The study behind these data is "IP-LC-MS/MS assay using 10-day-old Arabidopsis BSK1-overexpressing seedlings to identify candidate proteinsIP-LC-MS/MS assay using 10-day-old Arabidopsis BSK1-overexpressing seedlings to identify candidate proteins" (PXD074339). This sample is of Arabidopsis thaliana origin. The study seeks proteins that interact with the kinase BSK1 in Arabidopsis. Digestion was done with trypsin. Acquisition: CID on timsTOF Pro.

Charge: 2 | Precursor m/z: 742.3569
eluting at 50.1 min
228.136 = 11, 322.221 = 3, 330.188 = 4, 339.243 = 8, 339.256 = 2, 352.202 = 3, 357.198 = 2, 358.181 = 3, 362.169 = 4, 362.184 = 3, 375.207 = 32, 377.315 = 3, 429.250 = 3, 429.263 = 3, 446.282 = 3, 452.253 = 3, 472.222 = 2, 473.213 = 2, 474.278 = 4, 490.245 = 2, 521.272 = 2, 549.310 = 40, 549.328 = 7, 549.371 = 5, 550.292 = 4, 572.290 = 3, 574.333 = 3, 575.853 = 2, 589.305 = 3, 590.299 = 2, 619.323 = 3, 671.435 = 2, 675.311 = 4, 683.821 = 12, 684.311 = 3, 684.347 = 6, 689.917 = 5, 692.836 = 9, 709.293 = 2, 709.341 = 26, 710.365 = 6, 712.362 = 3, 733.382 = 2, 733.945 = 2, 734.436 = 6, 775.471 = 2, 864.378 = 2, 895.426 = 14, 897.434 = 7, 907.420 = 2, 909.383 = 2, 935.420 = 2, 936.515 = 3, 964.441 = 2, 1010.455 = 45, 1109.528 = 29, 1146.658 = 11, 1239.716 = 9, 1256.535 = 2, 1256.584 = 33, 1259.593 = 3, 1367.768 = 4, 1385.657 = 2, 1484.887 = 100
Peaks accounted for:
  1010.455 y8+
  549.310 y5+
  1256.584 y10+
  375.207 b3+
  1109.528 y9+
  709.341 y6+
  895.426 y7+
  683.821 y11-H2O++
  228.136 b2+
  692.836 y11++
  474.278 b4+
  452.253 y4+
  589.305 b5+
  684.311 y11-NH3++
  446.282 a4+
  358.181 b3-NH3+
  357.198 b3-H2O+
  935.420 b7+
  907.420 a7+
Best candidate: VQFVDWC(+57.02)PTGFK
Match confidence: very strong, 99%
Not ruled out: none
PTMs: carbamidomethylation on C7
Precursor mass error: +1.8 ppm
Share of listed intensity explained: 51%
Backbone bonds with an ion: 8 of 11
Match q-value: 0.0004
Cleavage: one end was not made by the enzyme
Order not fixed by the main ion series: T9-K12